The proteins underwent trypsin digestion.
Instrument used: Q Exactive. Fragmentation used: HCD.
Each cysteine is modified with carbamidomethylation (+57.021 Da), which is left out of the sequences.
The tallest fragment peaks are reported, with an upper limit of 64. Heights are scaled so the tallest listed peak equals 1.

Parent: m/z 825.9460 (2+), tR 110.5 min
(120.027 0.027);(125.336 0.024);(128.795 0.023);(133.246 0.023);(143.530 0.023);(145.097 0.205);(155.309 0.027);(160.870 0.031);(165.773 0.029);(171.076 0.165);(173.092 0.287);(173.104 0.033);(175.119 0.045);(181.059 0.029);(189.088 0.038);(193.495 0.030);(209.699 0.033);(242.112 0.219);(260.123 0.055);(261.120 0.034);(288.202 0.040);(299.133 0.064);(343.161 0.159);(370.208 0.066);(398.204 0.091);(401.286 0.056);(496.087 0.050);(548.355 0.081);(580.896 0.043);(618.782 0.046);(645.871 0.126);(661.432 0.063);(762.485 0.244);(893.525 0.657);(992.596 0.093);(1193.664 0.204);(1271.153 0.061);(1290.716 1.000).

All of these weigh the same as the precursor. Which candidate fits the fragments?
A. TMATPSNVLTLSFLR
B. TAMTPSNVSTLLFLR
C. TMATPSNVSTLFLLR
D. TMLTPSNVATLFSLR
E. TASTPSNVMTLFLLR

(E)
Totals of matched b and y ions: 2 for A, 6 for B, 6 for C, 2 for D and 13 for E.

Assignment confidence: 99%
Interpreted peaks: 175.12: y1; 288.20: y2; 401.29: y3; 548.36: y4; 661.43: y5; 762.49: y6; 893.53: y7; 992.60: y8; 1193.66: y10; 1290.72: y11; 645.87: y11^2; 173.09: b2; 260.12: b3; 242.11: b3-H2O; 343.16: b4-H2O; 145.10: a2; 171.08: internal ST-H2O; 189.09: internal ST; 299.13: internal PSN; 398.20: internal PSNV